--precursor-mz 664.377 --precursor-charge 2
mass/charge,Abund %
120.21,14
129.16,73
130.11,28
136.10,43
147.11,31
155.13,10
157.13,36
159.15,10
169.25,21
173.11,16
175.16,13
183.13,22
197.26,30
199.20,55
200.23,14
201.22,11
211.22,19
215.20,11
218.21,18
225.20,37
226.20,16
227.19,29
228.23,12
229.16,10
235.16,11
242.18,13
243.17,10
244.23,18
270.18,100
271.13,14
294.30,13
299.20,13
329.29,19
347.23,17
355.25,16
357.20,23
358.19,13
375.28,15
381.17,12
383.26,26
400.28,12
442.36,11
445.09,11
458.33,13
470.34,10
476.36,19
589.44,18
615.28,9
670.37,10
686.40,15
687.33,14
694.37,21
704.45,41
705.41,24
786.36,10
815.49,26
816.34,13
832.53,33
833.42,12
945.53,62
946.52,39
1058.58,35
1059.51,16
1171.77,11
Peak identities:
- 129.16: a2
- 147.11: y1
- 157.13: b2
- 218.21: y2
- 242.18: a3
- 270.18: b3
- 347.23: y3
- 355.25: a4
- 383.26: b4
- 476.36: y4
- 589.44: y5
- 686.40: y6-H2O
- 704.45: y6
- 705.41: y6 13C
- 832.53: y7
- 833.42: y7 13C
- 945.53: y8
- 946.52: y8 13C
- 1058.58: y9
- 1059.51: y9 13C
- 1171.77: y10
Shortlist:
* GVLIIQDLEEAK [high]
Formula: C59H102N14O20
Calculated mass: 1326.7395 Da
Bond coverage: 10 of 11
Protein match: Phosphoribosylamine--glycine ligase (purD, A0A444W1U9)
Location: 158-169
Observed mass: 1326.739 Da
Order not fixed by the main ion series: G1-V2

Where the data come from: Sample: Flavobacterium sp. 316. Cultures in Minimal A medium (glucose) with 1.4 mM or 50 µM KH2PO4, harvested mid-exponential (~18 h); tryptic peptides, nanoLC reversed phase C18 (PepMap), Orbitrap Fusion, HCD with ion trap MS2, label-free quantification (MaxQuant). Sample conditions: strain: DSM2064 (UW101); treatment: phosphate replete; dose: 1.4 mM KH2PO4; medium: Minimal A medium with glucose. For digestion, trypsin was used. The data come from Orbitrap Fusion ETD. Expect fragment mass errors of up to 0.5 m/z.